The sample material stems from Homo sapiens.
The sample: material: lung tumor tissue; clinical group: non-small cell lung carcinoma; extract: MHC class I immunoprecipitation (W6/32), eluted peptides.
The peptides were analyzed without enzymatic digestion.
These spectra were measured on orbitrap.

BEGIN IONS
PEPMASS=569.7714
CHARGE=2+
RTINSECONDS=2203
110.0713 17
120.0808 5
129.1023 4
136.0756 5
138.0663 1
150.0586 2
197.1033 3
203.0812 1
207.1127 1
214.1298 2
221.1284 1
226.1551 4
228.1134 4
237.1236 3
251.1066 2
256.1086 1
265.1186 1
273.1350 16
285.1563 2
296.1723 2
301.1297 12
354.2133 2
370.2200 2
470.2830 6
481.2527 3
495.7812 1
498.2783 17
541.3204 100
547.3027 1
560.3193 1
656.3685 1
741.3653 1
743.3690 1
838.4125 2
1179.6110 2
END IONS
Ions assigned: 150.0586 is y1, 251.1066 is y2, 838.4125 is y7, 301.1297 is b2, 741.3653 is b6, 273.1350 is a2, 354.2133 is internal PKQ, 110.0713 is H immonium, 120.0808 is F immonium, 136.0756 is Y immonium
ID: HYPKQSFTM
Assignment confidence: high, 99%
Modifications: none
Molecular formula: C52H75N13O14S
Calculated mass: 1137.5277 Da
Precursor error: +0.5 ppm
Intensity explained: 28%
Bond coverage: 4 of 8
Observed mass: 1137.528 Da